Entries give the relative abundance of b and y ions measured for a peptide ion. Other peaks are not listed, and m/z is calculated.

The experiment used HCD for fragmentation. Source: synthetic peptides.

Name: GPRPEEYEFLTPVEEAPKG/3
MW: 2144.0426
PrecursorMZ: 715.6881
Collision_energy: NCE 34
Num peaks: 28
155.081 20 b(2)
204.134 150 y(2)
301.187 649 y(3)
311.183 110 b(3)
333.664 20 b(6)²⁺
372.224 250 y(4)
413.719 470 y(8)²⁺
415.196 90 b(7)²⁺
464.243 130 y(9)²⁺
479.717 260 b(8)²⁺
501.267 140 y(5)
537.278 100 b(5)
553.251 180 b(9)²⁺
609.793 60 b(10)²⁺
630.309 260 y(6)
660.317 90 b(11)²⁺
666.321 360 b(6)
729.378 170 y(7)
740.372 30 y(13)²⁺
826.430 999 y(8)
829.384 230 b(7)
927.478 370 y(9)
958.427 999 b(8)
1040.562 120 y(10)
1105.495 579 b(9)
1187.631 40 y(11)
1218.579 110 b(10)
1319.627 90 b(11)

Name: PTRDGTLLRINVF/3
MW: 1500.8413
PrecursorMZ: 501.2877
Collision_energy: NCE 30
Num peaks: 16
166.086 420 y(1)
265.155 40 y(2)
314.656 30 b(6)²⁺
371.198 10 b(7)²⁺
470.236 20 b(4)
505.791 70 b(9)²⁺
562.333 40 b(10)²⁺
574.327 10 y(10)²⁺
619.354 999 b(11)²⁺
628.305 50 b(6)
648.383 40 y(5)
652.378 20 y(11)²⁺
668.888 330 b(12)²⁺
702.902 60 y(12)²⁺
761.467 60 y(6)
874.551 10 y(7)

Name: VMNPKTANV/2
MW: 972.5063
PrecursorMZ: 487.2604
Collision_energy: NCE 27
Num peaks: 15
118.086 134 y(1)
231.116 537 b(2)
232.129 75 y(2)
315.184 45 y(6)²⁺
345.159 209 b(3)
372.206 89 y(7)²⁺
428.721 30 b(8)²⁺
437.726 60 y(8)²⁺
532.309 164 y(5)
629.362 879 y(6)
671.354 30 b(6)
742.392 104 b(7)
743.405 999 y(7)
856.435 224 b(8)
874.445 164 y(8)

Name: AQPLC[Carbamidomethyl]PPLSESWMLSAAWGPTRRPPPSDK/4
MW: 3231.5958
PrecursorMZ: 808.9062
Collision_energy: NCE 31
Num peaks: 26
147.113 71 y(1)
200.103 542 b(2)
297.156 71 b(3)
410.240 43 b(4)
570.270 114 b(5)
604.331 43 y(11)²⁺
640.330 128 y(6)
697.370 57 y(12)²⁺
714.030 57 y(19)³⁺
732.889 114 y(13)²⁺
768.408 214 y(14)²⁺
811.924 485 y(15)²⁺
856.101 114 y(23)³⁺
868.466 728 y(16)²⁺
888.451 999 y(24)³⁺
933.986 614 y(17)²⁺
941.795 71 y(25)³⁺
1027.025 200 y(18)²⁺
1070.542 228 y(19)²⁺
1135.063 100 y(20)²⁺
1178.579 371 y(21)²⁺
1180.567 86 b(11)
1235.121 71 y(22)²⁺
1283.647 300 y(23)²⁺
1332.174 457 y(24)²⁺
1412.189 71 y(25)²⁺

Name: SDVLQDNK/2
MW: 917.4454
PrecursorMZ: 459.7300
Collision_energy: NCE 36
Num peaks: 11
147.113 230 y(1)
203.066 909 b(2)
261.156 999 y(2)
302.135 340 b(3)
309.166 20 y(5)²⁺
376.183 649 y(3)
415.219 20 b(4)
504.241 440 y(4)
617.325 839 y(5)
716.394 250 y(6)
831.421 40 y(7)

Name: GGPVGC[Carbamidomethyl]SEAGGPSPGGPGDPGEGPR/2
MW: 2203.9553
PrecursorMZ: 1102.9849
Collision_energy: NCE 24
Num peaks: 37
212.103 20 b(3)
272.172 30 y(2)
311.171 30 b(4)
329.193 110 y(3)
368.193 10 b(5)
458.236 10 y(4)
528.224 60 b(6)
612.310 999 y(6)
615.255 20 b(7)
727.337 20 y(7)
744.298 60 b(8)
815.335 100 b(9)
872.357 70 b(10)
881.411 110 y(9)
919.392 20 y(20)²⁺
929.378 80 b(11)
938.433 60 y(10)
947.903 70 y(21)²⁺
995.454 30 y(11)
1045.964 90 y(23)²⁺
1074.474 10 y(24)²⁺
1092.507 350 y(12)
1113.463 180 b(13)
1179.539 20 y(13)
1210.516 10 b(14)
1267.537 40 b(15)
1276.592 130 y(14)
1324.559 50 b(16)
1333.613 110 y(15)
1390.635 140 y(16)
1461.672 90 y(17)
1478.633 10 b(18)
1590.714 20 y(18)
1593.660 300 b(19)
1677.746 20 y(19)
1876.777 20 b(22)
1894.798 30 y(21)